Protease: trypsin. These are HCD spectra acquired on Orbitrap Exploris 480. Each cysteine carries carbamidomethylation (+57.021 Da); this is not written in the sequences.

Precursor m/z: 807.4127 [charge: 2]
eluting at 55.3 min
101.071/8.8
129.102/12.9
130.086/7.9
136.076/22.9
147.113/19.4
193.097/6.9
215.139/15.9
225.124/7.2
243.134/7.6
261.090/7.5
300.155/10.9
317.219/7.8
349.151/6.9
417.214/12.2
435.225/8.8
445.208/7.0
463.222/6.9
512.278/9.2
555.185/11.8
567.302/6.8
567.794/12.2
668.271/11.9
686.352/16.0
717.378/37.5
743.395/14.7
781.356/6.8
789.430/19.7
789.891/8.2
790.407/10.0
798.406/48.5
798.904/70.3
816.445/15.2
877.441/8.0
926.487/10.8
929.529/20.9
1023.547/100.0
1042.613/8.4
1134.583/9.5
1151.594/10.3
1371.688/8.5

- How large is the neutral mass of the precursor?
  That works out to 1612.811 Da: (m/z − 1.00728) × 2.

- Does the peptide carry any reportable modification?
  The answer is no.

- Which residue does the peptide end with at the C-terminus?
  K, lysine.

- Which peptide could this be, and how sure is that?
  ELGYQPHTLEEGIK
Estimated probability: 99%

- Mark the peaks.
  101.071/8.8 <immonium Q>
129.102/12.9 <y(1)-H2O>
130.086/7.9 <y(1)-NH3>
136.076/22.9 <immonium Y>
147.113/19.4 <y(1)>
193.097/6.9 <unknown>
215.139/15.9 <a(2)>
225.124/7.2 <b(2)-H2O>
243.134/7.6 <b(2)>
261.090/7.5 <unknown>
300.155/10.9 <b(3)>
317.219/7.8 <y(3)>
349.151/6.9 <internal GYQ>
417.214/12.2 <unknown>
435.225/8.8 <a(4)>
445.208/7.0 <b(4)-H2O>
463.222/6.9 <b(4)>
512.278/9.2 <y(9)^2>
555.185/11.8 <unknown>
567.302/6.8 <y(10)-H2O^2>
567.794/12.2 <y(10)-NH3^2>
668.271/11.9 <unknown>
686.352/16.0 <y(12)^2>
717.378/37.5 <unknown>
743.395/14.7 <unknown>
781.356/6.8 <unknown>
789.430/19.7 <y(7)>
789.891/8.2 <unknown>
790.407/10.0 <unknown>
798.406/48.5 <p-H2O^2>
798.904/70.3 <p-NH3^2>
816.445/15.2 <unknown>
877.441/8.0 <unknown>
926.487/10.8 <y(8)>
929.529/20.9 <unknown>
1023.547/100.0 <y(9)>
1042.613/8.4 <unknown>
1134.583/9.5 <y(10)-NH3>
1151.594/10.3 <unknown>
1371.688/8.5 <y(12)>